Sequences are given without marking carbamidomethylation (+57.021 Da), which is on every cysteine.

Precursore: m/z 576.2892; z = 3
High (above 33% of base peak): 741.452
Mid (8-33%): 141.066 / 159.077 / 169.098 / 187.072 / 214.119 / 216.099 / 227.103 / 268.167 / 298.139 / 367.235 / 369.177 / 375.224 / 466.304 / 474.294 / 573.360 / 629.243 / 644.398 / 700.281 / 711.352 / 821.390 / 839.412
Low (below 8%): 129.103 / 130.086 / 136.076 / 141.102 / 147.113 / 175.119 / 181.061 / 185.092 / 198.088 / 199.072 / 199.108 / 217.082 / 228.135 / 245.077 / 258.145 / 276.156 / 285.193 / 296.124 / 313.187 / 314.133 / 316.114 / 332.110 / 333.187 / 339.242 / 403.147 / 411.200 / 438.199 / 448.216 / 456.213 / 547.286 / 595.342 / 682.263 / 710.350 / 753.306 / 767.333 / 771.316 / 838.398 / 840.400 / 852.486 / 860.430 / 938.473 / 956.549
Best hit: ADESPEAASQPAVVVEK
Chance of being right: 0.99
Calculated monoisotopic mass: 1725.8421 Da
Intensity explained: 75%
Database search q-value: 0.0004
Source protein: Uncharacterized protein (SMACR_06292, A0A8S8ZWH9)
Position in protein: 591-607
Protein's organism: Sordaria macrospora
Observed mass: 1725.846 Da
Stretches of unproven order: A1-D2, P5-E6, S9-Q10
Peak annotations: y1+ at 147.113; y2+ at 276.156; y3+ at 375.224; y4+ at 474.294; y5+ at 573.360; y6+ at 644.398; y7+ at 741.452; y9+ at 956.549; b2+ at 187.072; b3+ at 316.114; b4+ at 403.147; b6+ at 629.243; b7+ at 700.281; b8+ at 771.316; y1-H2O+ at 129.103; y1-NH3+ at 130.086; y2-H2O+ at 258.145; y8-NH3+ at 852.486; b7-H2O+ at 682.263; b8-H2O+ at 753.306; a2+ at 159.077; internal PA-CO at 141.102; internal PA at 169.098; internal SP at 185.092; internal SQ-H2O at 198.088; internal ES-H2O at 199.072; internal PE-CO at 199.108; internal SQ at 216.099; internal ES at 217.082; internal PE at 227.103; internal DE at 245.077; internal PAV at 268.167; internal ESP-H2O at 296.124; internal PEA at 298.139; internal ESP at 314.133; internal DES at 332.110; internal PAVV at 367.235; internal PEAA at 369.177; internal PEAAS at 456.213; internal PAVVV at 466.304; internal PAVVVE at 595.342

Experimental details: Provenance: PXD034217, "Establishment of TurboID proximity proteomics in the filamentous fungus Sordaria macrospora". Sample source (organism): Sordaria macrospora. Sample conditions: material: mycelium; medium: Sordaria Westergaard's medium with 50 nM biotin and 40 mg/L arginine; time: 4 days growth; treatment: biotin boost 10 µM, 30 min; extract: biotin affinity purification (Strep-Tactin). Proteolytic enzyme: trypsin. Instrument = Q Exactive HF. Where isotope peaks gave a fragment's charge, it was converted to its singly charged m/z.